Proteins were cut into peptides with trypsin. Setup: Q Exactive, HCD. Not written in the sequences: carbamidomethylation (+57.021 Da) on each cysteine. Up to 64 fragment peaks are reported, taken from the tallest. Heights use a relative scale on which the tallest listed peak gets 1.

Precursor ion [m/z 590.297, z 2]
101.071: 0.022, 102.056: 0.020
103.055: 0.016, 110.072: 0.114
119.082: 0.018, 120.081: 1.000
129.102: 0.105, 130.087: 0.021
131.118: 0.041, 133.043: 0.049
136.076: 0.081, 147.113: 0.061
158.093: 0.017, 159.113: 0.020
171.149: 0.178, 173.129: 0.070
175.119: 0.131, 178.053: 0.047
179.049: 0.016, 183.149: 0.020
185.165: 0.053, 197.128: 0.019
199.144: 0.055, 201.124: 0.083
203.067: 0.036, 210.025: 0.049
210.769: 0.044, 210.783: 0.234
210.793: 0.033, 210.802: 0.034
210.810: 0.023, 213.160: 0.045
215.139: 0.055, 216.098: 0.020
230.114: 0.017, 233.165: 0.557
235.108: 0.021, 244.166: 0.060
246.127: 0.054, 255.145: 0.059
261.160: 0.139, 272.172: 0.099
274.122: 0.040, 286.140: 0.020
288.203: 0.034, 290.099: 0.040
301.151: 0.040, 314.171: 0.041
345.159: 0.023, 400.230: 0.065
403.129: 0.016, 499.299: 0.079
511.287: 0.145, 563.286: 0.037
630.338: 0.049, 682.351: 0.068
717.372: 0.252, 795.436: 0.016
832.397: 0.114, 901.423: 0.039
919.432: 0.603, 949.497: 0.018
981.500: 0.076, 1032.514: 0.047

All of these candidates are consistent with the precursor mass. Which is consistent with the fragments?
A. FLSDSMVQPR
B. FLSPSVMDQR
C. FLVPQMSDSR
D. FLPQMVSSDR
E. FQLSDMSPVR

A, peptide FLSDSMVQPR. Count of matched b and y ions: 10 for A, 5 for B, 4 for C, 5 for D and 2 for E.

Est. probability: 99%
Assignments: 101.071 [Q immonium]; 120.081 [F immonium]; 158.093 [y1-NH3]; 173.129 [LS-CO internal]; 175.119 [y1]; 201.124 [LS internal]; 203.067 [SD internal]; 233.165 [a2]; 255.145 [y2-NH3]; 261.160 [b2]; 272.172 [y2]; 290.099 [SDS internal]; 400.230 [y3]; 499.299 [y4]; 630.338 [y5]; 717.372 [y6]; 832.397 [y7]; 901.423 [y8-H2O]; 919.432 [y8]; 1032.514 [y9]